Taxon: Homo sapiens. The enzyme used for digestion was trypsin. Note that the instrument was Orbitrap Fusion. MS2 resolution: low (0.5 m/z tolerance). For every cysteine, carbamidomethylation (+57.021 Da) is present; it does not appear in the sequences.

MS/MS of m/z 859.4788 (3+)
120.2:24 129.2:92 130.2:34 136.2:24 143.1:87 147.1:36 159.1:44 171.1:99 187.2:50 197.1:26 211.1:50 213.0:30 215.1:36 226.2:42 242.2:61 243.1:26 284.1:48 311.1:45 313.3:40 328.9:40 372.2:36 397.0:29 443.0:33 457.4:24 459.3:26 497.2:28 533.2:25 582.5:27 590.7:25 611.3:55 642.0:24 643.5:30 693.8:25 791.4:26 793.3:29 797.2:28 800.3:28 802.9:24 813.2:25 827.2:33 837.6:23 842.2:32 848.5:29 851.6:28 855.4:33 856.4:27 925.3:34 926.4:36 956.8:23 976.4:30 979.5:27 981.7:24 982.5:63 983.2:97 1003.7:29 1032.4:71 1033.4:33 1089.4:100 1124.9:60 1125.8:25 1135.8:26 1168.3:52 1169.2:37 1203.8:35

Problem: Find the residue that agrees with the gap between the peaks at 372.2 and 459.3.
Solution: Gap: 87.1 | Match: serine (S) | Residue mass: 87.0

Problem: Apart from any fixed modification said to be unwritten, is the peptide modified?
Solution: No reportable modification.

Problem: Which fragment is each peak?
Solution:
120.2 immonium F
136.2 immonium Y
143.1 a2
147.1 y1
171.1 b2
242.2 b3
372.2 y3
459.3 y4
497.2 b6-NH3
590.7 b12^2+
643.5 y6
793.3 b15^2+
802.9 y22^3+
837.6 y8-H2O
851.6 y15^2+
925.3 y16^2+
982.5 y17^2+
1032.4 y18^2+
1089.4 y19^2+
1124.9 y20^2+
1168.3 y21^2+
1203.8 y22^2+

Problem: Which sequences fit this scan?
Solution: GLASANVDFAFSLYKHLVALSPKK - confident, 99%

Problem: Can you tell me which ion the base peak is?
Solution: It is y19^2+ at m/z 1089.4: the last 19 residues (NVDFAFSLYKHLVALSPKK), charge 2+.

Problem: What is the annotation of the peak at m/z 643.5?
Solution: The annotation at m/z 643.5 is y6, which stands for the last 6 residues (ALSPKK), charge 1+.

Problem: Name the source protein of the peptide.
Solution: Corticosteroid-binding globulin (SERPINA6, P08185), residues 38 to 61.